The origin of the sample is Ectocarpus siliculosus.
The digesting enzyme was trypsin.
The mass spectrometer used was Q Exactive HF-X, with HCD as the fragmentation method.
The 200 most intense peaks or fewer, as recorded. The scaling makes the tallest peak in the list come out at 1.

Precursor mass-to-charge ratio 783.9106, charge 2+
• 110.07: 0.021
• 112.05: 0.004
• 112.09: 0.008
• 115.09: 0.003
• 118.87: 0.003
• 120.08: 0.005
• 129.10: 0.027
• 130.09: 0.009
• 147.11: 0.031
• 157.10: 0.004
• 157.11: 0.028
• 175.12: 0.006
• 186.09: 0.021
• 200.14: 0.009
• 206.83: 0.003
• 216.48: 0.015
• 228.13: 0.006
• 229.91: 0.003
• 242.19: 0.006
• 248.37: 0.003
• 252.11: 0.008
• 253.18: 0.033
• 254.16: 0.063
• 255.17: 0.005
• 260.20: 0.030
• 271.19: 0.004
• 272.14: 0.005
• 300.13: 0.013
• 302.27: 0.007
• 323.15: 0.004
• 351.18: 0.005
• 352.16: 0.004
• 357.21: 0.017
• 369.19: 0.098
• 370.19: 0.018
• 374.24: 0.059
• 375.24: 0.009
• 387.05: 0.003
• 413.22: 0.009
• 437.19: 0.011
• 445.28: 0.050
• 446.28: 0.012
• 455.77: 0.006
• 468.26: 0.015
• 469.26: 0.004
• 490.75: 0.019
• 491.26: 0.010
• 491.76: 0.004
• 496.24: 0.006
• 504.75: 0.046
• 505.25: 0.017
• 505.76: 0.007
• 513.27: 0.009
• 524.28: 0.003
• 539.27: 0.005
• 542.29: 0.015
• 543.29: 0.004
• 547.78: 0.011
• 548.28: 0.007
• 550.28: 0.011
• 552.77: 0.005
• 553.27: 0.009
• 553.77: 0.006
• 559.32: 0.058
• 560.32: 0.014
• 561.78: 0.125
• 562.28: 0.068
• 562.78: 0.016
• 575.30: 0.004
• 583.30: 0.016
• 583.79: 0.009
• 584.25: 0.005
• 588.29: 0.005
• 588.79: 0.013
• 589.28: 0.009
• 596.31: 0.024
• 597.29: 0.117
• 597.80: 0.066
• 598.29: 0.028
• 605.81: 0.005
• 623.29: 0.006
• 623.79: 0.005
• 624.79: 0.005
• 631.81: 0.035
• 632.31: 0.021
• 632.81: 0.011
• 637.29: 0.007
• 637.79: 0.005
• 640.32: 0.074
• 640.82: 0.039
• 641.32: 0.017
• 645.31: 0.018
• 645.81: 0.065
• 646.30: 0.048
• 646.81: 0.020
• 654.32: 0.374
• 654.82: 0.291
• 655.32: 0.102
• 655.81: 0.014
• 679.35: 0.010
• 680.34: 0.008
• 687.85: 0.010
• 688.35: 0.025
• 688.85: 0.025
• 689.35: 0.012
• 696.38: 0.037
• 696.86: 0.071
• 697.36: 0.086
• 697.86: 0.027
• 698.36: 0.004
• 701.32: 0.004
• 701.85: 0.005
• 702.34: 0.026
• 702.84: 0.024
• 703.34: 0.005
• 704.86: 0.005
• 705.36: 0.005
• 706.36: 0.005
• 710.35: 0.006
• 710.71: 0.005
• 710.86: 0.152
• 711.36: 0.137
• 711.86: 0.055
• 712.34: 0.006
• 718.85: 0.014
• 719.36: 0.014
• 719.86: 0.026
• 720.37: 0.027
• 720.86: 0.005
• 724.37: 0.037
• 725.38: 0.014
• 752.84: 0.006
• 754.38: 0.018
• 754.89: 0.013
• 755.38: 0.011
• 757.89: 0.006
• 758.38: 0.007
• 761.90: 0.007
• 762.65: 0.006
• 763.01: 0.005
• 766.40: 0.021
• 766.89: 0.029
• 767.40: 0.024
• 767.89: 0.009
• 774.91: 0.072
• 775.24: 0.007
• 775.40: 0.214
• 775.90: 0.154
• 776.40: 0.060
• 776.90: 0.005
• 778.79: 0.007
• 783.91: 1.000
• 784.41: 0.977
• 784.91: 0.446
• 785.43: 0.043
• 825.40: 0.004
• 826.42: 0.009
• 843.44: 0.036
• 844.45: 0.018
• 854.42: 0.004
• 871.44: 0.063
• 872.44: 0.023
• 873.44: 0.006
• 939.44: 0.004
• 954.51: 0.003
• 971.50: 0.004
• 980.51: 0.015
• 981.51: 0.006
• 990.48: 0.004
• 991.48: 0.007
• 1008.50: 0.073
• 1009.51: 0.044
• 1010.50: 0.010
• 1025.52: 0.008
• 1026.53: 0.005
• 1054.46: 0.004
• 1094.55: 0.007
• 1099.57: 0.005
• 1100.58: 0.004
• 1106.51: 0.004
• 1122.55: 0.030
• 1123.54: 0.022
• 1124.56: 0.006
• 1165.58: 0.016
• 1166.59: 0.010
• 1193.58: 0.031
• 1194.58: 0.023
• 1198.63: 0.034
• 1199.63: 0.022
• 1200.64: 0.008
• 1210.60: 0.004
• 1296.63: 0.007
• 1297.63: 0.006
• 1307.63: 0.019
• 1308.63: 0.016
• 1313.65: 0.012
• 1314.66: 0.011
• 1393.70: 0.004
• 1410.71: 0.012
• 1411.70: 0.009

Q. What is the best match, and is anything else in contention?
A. RPDVQQFHNANIK (confidence 99%)

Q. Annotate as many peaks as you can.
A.
| m/z | ion |
|---|---|
| 147.11 | y1 +K |
| 260.20 | y2 +I |
| 374.24 | y3 +N |
| 445.28 | y4 +A |
| 559.32 | y5 +N |
| 696.38 | y6 +H |
| 843.44 | y7 +F |
| 971.50 | y8 +Q |
| 1099.57 | y9 +Q |
| 1198.63 | y10 +V |
| 1313.65 | y11 +D |
| 1410.71 | y12 +P |
| 254.16 | b2 +RP |
| 369.19 | b3 +D |
| 468.26 | b4 +V |
| 596.31 | b5 +Q |
| 724.37 | b6 +Q |
| 871.44 | b7 +F |
| 1008.50 | b8 +H |
| 504.75 | b8++ |
| 1122.55 | b9 +N |
| 561.78 | b9++ |
| 1193.58 | b10 +A |
| 597.29 | b10++ |
| 1307.63 | b11 +N |
| 654.32 | b11++ |
| 710.86 | b12++ +I |
| 129.10 | y1-H2O |
| 130.09 | y1-NH3 |
| 242.19 | y2-H2O |
| 357.21 | y3-NH3 |
| 542.29 | y5-NH3 |
| 679.35 | y6-NH3 |
| 826.42 | y7-NH3 |
| 1296.63 | y11-NH3 |
| 696.86 | y12-H2O++ |
| 351.18 | b3-H2O |
| 352.16 | b3-NH3 |
| 991.48 | b8-NH3 |
| 496.24 | b8-NH3++ |
| 552.77 | b9-H2O++ |
| 553.27 | b9-NH3++ |
| 588.29 | b10-H2O++ |
| 645.31 | b11-H2O++ |
| 645.81 | b11-NH3++ |
| 701.85 | b12-H2O++ |
| 702.34 | b12-NH3++ |
| 980.51 | a8 |
| 1094.55 | a9 |
| 1165.58 | a10 |
| 774.91 | precursor-H2O++ |
| 775.40 | precursor-NH3++ |
| 783.91 | precursor++ |
| 186.09 | internal-NA |
| 200.14 | internal-VQ-CO |
| 228.13 | internal-VQ |
| 252.11 | internal-HN |
| 300.13 | internal-NAN |
| 323.15 | internal-HNA |
| 413.22 | internal-NANI |
| 437.19 | internal-HNAN |
| 110.07 | immonium H |
| 112.09 | immonium R-NH3 |
| 120.08 | immonium F |
| 255.17 | b2 isotope |
| 370.19 | b3 isotope |
| 375.24 | y3 isotope |
| 446.28 | y4 isotope |
| 469.26 | b4 isotope |
| 505.25 | b8++ isotope |
| 505.76 | b8++ 2nd isotope |
| 553.77 | b9-NH3++ isotope |
| 560.32 | y5 isotope |
| 562.28 | b9++ isotope |
| 562.78 | b9++ 2nd isotope |
| 597.80 | b10++ isotope |
| 598.29 | b10++ 2nd isotope |
| 646.30 | b11-NH3++ isotope |
| 646.81 | b11-NH3++ 2nd isotope |
| 654.82 | b11++ isotope |
| 655.32 | b11++ 2nd isotope |
| 655.81 | b11++ 3rd isotope |
| 697.36 | y12-H2O++ isotope |
| 697.86 | y12-H2O++ 2nd isotope |
| 698.36 | y12-H2O++ 3rd isotope |
| 702.84 | b12-NH3++ isotope |
| 703.34 | b12-NH3++ 2nd isotope |
| 711.36 | b12++ isotope |
| 711.86 | b12++ 2nd isotope |
| 725.38 | b6 isotope |
| 775.90 | precursor-NH3++ isotope |
| 776.40 | precursor-NH3++ 2nd isotope |
| 776.90 | precursor-NH3++ 3rd isotope |
| 784.41 | precursor++ isotope |
| 784.91 | precursor++ 2nd isotope |
| 844.45 | y7 isotope |
| 872.44 | b7 isotope |
| 873.44 | b7 2nd isotope |
| 981.51 | a8 isotope |
| 1009.51 | b8 isotope |
| 1100.58 | y9 isotope |
| 1123.54 | b9 isotope |
| 1124.56 | b9 2nd isotope |
| 1166.59 | a10 isotope |
| 1194.58 | b10 isotope |
| 1199.63 | y10 isotope |
| 1200.64 | y10 2nd isotope |
| 1297.63 | y11-NH3 isotope |
| 1308.63 | b11 isotope |
| 1314.66 | y11 isotope |

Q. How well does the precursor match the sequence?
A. The calculated value is m/z 783.9104, and the resulting error is +0.2 ppm.

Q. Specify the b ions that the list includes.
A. b2, b3, b4, b5, b6, b7, b8, b9, b10, b11 and b12.

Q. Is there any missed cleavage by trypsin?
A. There are none.

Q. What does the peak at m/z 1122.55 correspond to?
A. The identity of the m/z 1122.55 peak is b9: the first 9 residues (RPDVQQFHN), charge 1+.